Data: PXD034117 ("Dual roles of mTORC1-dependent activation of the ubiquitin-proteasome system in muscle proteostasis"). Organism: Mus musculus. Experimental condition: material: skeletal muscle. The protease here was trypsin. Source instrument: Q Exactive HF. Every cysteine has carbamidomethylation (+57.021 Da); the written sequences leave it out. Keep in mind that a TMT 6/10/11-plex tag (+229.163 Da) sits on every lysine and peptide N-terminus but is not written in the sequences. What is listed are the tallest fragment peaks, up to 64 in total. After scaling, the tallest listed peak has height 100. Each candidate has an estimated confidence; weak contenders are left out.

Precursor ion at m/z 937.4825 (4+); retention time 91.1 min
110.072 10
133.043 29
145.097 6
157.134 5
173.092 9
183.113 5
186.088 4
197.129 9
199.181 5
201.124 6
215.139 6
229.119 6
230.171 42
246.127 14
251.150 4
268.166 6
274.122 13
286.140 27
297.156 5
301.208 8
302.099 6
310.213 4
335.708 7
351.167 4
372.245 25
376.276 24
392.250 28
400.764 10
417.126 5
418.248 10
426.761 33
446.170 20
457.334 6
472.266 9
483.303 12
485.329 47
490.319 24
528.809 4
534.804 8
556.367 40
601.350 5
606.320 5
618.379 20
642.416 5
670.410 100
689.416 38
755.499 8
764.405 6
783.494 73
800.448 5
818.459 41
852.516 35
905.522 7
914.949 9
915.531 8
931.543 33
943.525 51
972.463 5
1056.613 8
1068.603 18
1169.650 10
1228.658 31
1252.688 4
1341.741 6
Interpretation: AAIANLCIGDLITAIDGEDTSSM[Oxidation]THLEAQNK
ID confidence: near certain, 99%
Close rivals: none found
Monoisotopic mass: 3745.8908 Da; Precursor mass error: +2.7 ppm; Share of listed intensity explained: 80%; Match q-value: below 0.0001; Protein match: PDZ and LIM domain protein 1 (Pdlim1, O70400); Order not shown by the fragments: G9-D10, I12-M23
Marked peaks:
b5 670.410
b6 783.494
b7 943.525
b3 485.329
tag ion 230.171
y5 818.459
b4 556.367
y4 689.416
y6 931.543
b10 1228.658
imm(C(cam)) 133.043
int IGD 286.140
b2 372.245
y1 376.276
y2 490.319
int CIGD 446.170
y3 618.379
y7 1068.603
int LC-CO 246.127
int LC 274.122
y8 1169.650
imm(H) 110.072
int TA 173.092
int IT-H2O 197.129
a6 755.499
b8 1056.613
a7 915.531
y7^2 534.804
b1 301.208
int DGE 302.099
int TA-CO 145.097
a3 457.334
int IT 215.139
int DL-CO 201.124
b11 1341.741
int DL 229.119
y5-H2O 800.448
a5 642.416
int DGED 417.126
y3-NH3 601.350
int HL 251.150
y9-CH4SO 1252.688
int AN 186.088